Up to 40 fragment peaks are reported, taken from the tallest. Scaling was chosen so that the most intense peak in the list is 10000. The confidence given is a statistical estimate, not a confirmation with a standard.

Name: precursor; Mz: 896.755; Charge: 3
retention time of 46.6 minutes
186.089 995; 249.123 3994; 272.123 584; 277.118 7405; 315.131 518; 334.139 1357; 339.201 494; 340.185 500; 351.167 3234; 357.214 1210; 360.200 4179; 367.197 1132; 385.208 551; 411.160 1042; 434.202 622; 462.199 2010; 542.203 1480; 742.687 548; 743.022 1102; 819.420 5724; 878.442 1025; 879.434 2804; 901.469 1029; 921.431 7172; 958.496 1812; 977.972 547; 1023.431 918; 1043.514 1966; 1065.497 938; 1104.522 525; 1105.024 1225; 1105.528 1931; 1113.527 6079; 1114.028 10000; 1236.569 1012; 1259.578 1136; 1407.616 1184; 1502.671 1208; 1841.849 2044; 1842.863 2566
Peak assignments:
186.089: int. GQ
249.123: a2
272.123: int. PSS
277.118: b2
315.131: int. EGQ
334.139: b3
340.185: int. PLE
385.208: int. PSSL
434.202: a4
462.199: b4
819.420: y8
921.431: y17++
977.972: y18++
1043.514: y10
1104.522: y21-H2O++
1105.024: y21-NH3++
1105.528: y21-NH3++ isotope
1113.527: y21++
1114.028: y21++ isotope
1259.578: y12
1502.671: y14
1841.849: y17
1842.863: y17 isotope
Peptide: FEGQPSSLPLENETDSHPSSSNTVK with an M+1 precursor (0.90)
Modifications: none
Formula: C113H175N31O45
Calculated monoisotopic mass: 2686.2358 Da
Explained intensity: 71%
Cleavages seen: 9 of 24
Source protein: Zinc finger protein 462 (ZNF462, Q96JM2)
Protein positions: 632-656
Organism: Homo sapiens
Neutral mass: 2687.243 Da (M+1 peak)

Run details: Sample species: Homo sapiens. Sample details: strain: U2OS; treatment: hydroxyurea; time: 24 h; extract: His10-SUMO-2 conjugate purification (denaturing). Proteins were cut into peptides with trypsin. The fragmentation method was HCD.